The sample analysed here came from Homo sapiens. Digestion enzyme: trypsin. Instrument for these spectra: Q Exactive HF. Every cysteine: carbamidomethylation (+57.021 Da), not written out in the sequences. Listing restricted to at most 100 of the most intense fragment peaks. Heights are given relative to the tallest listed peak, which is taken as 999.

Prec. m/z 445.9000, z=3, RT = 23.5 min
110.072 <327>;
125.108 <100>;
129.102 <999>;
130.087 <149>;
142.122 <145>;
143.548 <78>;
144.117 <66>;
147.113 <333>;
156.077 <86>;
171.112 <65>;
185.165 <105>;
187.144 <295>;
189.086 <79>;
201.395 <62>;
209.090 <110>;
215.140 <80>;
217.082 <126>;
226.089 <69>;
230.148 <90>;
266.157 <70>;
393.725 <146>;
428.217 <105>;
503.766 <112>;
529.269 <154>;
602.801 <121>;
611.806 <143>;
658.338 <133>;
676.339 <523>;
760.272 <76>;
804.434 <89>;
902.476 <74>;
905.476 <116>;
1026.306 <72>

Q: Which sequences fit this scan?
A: LTDTTKFTGSHK
Match probability: 0.99

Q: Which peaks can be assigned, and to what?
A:
110.072: Imm-H
129.102: y1-H2O
130.087: y1-NH3
147.113: y1
187.144: a2
189.086: internal-TD-CO
215.140: b2
217.082: internal-TD
230.148: internal-TK
428.217: y4
503.766: y9^2
529.269: y5
602.801: y11-H2O^2
611.806: y11^2
658.338: y6-H2O
676.339: y6
804.434: y7
905.476: y8

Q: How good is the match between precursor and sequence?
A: The calculated value is m/z 445.9016, and the resulting error is -3.6 ppm.

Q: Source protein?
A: Tubulin polymerization-promoting protein (TPPP, O94811), residues 166 to 177.